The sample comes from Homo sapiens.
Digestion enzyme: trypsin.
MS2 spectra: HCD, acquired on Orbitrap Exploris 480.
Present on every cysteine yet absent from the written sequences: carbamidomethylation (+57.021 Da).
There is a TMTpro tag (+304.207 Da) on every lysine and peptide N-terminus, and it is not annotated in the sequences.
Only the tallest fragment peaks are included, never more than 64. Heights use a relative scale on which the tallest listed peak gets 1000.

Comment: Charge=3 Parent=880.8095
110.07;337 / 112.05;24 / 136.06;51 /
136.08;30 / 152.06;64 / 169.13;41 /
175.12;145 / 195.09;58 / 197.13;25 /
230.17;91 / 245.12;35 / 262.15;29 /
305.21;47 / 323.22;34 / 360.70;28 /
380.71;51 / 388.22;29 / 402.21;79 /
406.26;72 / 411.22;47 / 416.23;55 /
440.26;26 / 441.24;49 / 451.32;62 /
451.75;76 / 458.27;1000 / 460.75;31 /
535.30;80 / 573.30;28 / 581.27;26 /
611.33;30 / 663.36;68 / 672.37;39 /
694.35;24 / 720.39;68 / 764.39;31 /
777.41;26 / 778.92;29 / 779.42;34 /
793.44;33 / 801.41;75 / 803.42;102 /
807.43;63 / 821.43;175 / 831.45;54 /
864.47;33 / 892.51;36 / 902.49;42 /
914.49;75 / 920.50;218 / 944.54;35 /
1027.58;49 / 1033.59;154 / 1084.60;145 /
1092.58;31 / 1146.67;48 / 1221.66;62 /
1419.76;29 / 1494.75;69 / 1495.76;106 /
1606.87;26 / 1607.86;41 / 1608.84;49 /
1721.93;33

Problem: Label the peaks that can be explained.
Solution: y1 +R (175.12), y2 +S (262.15), y4 +PV (458.27), y5 +D (573.30), y6 +V (672.37), y7 +E (801.41), y8 +I (914.49), y9 +L (1027.58), y10 +G (1084.60), y11 +H (1221.66), y11(2+) (611.33), y14 +GSE (1494.75), b1 +T (406.26), b2 +E (535.30), b3 +Q (663.36), b4 +G (720.39), b5 +T (821.43), b6 +V (920.50), b7 +L (1033.59), b8 +I (1146.67), b11 +GSE (1419.76), b12(2+) +H (778.92), b13(2+) +G (807.43), y2-NH3 (245.12), y4-H2O (440.26), y4-NH3 (441.24), b5-H2O (803.42), b6-H2O (902.49), a5 (793.44), a6 (892.51), int PV-CO (169.13), int HG (195.09), int PV (197.13), immonium H (110.07), whole tag (305.21), b12(2+) 13C (779.42), y14 13C (1495.76)

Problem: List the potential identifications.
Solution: TEQGTVLIGSEHGLIEVDPVSR, probability 99%

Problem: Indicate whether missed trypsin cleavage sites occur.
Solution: There are none.